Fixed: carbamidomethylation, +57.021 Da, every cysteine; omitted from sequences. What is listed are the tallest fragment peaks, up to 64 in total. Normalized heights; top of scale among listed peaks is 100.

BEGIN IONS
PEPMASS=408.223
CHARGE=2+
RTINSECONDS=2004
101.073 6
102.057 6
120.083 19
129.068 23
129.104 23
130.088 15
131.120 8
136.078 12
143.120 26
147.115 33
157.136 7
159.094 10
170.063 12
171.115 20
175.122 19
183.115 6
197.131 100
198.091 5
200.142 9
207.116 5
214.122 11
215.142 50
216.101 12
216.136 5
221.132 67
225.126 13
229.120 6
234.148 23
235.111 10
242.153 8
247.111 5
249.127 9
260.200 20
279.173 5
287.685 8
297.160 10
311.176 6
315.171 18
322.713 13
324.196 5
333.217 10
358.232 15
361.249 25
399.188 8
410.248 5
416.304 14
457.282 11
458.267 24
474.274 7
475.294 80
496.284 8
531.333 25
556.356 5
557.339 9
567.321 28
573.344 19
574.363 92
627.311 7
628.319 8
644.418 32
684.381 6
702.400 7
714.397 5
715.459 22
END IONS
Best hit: TFAYVSK [0.99]
PTMs: none
Monoisotopic mass: 814.4225 Da
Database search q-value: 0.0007
Neutral mass: 814.431 Da
Residues whose order the peaks leave open: none
Assigned peaks: 221.132 a2; 147.115 y1; 567.321 y5; 234.148 y2; 129.104 y1-H2O; 120.083 Imm-F; 130.088 y1-NH3; 136.078 Imm-Y; 333.217 y3; 249.127 b2; 496.284 y4; 216.136 y2-H2O; 714.397 y6

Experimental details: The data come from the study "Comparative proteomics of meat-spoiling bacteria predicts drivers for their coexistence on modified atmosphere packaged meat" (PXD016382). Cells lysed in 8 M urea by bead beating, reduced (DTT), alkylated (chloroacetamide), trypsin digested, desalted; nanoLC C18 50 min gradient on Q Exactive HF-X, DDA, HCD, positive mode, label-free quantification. Digested with trypsin. Fragment spectra were generated by HCD and measured on Q Exactive HF-X.